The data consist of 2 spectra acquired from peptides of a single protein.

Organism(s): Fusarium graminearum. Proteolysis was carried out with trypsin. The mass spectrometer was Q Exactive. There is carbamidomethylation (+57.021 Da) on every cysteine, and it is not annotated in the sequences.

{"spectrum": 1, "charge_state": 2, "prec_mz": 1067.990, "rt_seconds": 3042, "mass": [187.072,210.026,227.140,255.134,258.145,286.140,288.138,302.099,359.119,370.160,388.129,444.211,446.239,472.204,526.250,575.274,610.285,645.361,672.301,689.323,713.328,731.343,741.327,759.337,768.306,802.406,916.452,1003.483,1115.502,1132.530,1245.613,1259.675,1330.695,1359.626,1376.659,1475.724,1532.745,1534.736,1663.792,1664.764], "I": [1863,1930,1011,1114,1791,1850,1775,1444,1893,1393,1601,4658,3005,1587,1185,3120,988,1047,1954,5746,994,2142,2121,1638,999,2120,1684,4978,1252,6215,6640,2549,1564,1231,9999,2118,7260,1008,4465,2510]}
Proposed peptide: GEDGIMGVMIESNINEGNQK (99%)
Interpreted peaks: 1376.659 = y12, 1532.745 = y14, 1245.613 = y11, 1132.530 = y10, 689.323 = y6, 1003.483 = y9, 444.211 = a5, 1663.792 = y15, 575.274 = y5, 446.239 = y4, 731.343 = a8, 741.327 = b8-H2O, 802.406 = y7, 1475.724 = y13, 672.301 = y6-NH3, 359.119 = b4, 187.072 = b2, 286.140 = internal DGI, 258.145 = y2-NH3, 288.138 = internal MGV, 916.452 = y8, 759.337 = b8, 472.204 = b5, 302.099 = b3, 1115.502 = y10-NH3, 1359.626 = y12-NH3

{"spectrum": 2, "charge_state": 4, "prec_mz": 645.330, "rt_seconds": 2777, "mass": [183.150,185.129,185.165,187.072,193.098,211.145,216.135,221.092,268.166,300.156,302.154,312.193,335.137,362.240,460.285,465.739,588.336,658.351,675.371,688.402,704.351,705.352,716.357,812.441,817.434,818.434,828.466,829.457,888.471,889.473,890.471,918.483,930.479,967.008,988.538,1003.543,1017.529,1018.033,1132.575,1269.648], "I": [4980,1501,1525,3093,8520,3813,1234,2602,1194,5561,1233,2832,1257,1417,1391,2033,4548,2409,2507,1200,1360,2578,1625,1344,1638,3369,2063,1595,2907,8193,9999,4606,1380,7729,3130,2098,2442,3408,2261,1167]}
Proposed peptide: GYNPLTPPDLLQHEISQSPESKK (90%)
Interpreted peaks: 890.471 = y8, 193.098 = a2, 967.008 = y17^2, 183.150 = internal PL-CO, 918.483 = y16^2, 588.336 = y5, 211.145 = internal PL, 1018.033 = y18^2 13C, 312.193 = internal PLT, 221.092 = b2, 675.371 = y6, 1017.529 = y18^2, 658.351 = y6-NH3, 1132.575 = y10, 1003.543 = y9, 362.240 = y3, 812.441 = y14^2, 335.137 = b3, 216.135 = internal SK, 1269.648 = y11

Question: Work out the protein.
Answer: Phospho-2-dehydro-3-deoxyheptonate aldolase (FUG_LOCUS145574, A0A2H3FI92, Gibberella zeae).

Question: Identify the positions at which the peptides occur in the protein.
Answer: GYNPLTPPDLLQHEISQSPESKK (25-47), GEDGIMGVMIESNINEGNQK (308-327).

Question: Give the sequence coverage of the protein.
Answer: 11% of the protein: 43 of 375 residues.